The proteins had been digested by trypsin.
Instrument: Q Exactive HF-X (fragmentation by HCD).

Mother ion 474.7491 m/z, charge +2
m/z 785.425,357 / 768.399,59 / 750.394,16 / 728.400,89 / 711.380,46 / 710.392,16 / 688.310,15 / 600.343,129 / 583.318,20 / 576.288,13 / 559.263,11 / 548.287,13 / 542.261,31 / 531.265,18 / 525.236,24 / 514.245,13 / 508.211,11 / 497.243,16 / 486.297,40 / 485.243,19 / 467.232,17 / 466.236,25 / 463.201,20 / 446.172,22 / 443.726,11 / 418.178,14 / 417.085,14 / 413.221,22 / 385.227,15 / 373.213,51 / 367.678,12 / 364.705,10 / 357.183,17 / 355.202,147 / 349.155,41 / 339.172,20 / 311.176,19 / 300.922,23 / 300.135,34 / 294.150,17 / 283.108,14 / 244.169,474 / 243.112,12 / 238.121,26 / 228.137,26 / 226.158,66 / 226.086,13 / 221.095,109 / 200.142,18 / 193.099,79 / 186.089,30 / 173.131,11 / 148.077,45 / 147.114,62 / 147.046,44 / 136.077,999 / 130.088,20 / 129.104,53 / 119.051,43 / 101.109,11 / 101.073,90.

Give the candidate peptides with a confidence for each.
YGQNIEPK
Reliability: 0.99

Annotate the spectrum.
y1 at 147.11; y2 at 244.17; y3 at 373.21; y4 at 486.30; y5 at 600.34; y6 at 728.40; y6^2 at 364.71; y7 at 785.43; b2 at 221.10; b3 at 349.16; b4 at 463.20; b5 at 576.29; y1-H2O at 129.10; y1-NH3 at 130.09; y2-H2O at 226.16; y3-H2O at 355.20; y5-NH3 at 583.32; y6-H2O at 710.39; y6-NH3 at 711.38; y7-NH3 at 768.40; b4-NH3 at 446.17; b5-NH3 at 559.26; a2 at 193.10; a5 at 548.29; precursor-NH3^2 at 466.24; internal GQ at 186.09; internal NI-CO at 200.14; internal NI at 228.14; internal QN at 243.11; internal GQN at 300.14; internal NIE-H2O at 339.17; internal NIE at 357.18; internal GQNI at 413.22; internal QNIE at 485.24; imm Q at 101.07; imm K at 101.11; imm Y at 136.08

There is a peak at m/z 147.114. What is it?
mz=147.114; ion=y1; description=the last residue (K), charge 1+

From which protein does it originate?
Acetate kinase (ackA, A0AB35G0G8, Leuconostoc gelidum), residues 46 to 53 (not unique: other genes encoding it, 1).

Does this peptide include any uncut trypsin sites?
No.

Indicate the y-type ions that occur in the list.
y1, y2, y3, y4, y5, y6 and y7.